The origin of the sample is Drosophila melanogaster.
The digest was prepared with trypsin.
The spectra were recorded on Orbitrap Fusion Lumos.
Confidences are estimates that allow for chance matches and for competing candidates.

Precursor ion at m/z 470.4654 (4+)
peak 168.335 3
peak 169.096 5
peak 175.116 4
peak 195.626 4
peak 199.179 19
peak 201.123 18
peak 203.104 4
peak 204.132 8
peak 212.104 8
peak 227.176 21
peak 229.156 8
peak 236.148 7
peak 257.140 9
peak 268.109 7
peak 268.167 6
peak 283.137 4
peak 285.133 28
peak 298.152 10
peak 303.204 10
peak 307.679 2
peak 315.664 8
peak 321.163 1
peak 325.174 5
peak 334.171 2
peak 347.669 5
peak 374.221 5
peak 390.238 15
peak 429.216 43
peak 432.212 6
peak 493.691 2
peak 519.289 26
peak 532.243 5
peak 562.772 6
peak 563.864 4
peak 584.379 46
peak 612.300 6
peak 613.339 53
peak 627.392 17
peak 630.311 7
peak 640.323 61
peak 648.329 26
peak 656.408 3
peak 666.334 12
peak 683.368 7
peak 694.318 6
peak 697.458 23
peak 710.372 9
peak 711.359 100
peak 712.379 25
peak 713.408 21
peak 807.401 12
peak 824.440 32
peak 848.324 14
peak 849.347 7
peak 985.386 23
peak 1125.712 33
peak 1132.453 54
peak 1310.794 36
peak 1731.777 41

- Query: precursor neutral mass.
  1877.832 Da; that is (m/z − 1.00728) times 4.

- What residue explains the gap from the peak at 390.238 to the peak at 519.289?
  They sit 129.051 apart, and that matches glutamate (E) (residue mass 129.043).

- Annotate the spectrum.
  y3+ +SRK = 390.238, y3++ = 195.626, y4+ +E = 519.289, y5+ +E = 648.329, y9++ = 562.772, y13+++ = 532.243, y14+ +H = 1731.777, b2+ +FH = 285.133, b9+ = 1132.453, y5-H2O+ = 630.311, y5-H2O++ = 315.664, a2+ = 257.140

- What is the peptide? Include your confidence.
  FHFADHFDDVEESRK
Assignment confidence: 0.99
Likely co-fragmented peptide: RASGGPNALLPAVGK [z=3] - y2+ = 204.132, y3+ = 303.204, y6+ = 584.379, y7+ = 697.458, b9+ = 824.440